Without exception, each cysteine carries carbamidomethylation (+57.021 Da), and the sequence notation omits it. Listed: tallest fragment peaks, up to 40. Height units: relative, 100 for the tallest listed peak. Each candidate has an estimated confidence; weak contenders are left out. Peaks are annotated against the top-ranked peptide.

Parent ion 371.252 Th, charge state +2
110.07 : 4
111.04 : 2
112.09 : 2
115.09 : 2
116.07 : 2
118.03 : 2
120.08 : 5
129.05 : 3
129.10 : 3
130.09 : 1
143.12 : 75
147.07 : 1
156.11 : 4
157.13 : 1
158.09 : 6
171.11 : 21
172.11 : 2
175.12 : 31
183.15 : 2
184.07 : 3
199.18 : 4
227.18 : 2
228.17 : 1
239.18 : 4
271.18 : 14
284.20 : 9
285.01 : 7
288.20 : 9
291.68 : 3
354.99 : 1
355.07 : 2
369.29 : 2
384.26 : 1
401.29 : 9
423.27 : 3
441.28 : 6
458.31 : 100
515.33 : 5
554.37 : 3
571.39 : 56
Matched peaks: 175.12 -> y1 +R, 288.20 -> y2 +L, 401.29 -> y3 +L, 458.31 -> y4 +G, 571.39 -> y5 +I, 171.11 -> b2 +GL, 284.20 -> b3 +I, 158.09 -> y1-NH3, 271.18 -> y2-NH3, 384.26 -> y3-NH3, 441.28 -> y4-NH3, 554.37 -> y5-NH3, 143.12 -> a2, 199.18 -> internal LI-CO, 227.18 -> internal LI, 112.09 -> imm(R-NH3), 172.11 -> b2 iso1
Potential peptides:
#1 GLIGLLR (95%)
#2 GLLGLIR (5%)
Mass alone cannot separate the I and L versions.
Formula: C34H64N10O8
Calculated monoisotopic mass: 740.4909 Da
Intensity explained: 85%
Bonds covered: 5 of 6
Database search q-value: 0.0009
Residues whose order the peaks leave open: G1-L2

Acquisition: Sample organism: Neurospora crassa. Sample conditions: strain: FGSC 2489; genotype: wild type; medium: Vogel's salts, pre-grown on 2% sucrose; treatment: glucomannodextrins; dose: 2 mM; time: 2 minute. Protease used: trypsin. Instrument: Q Exactive.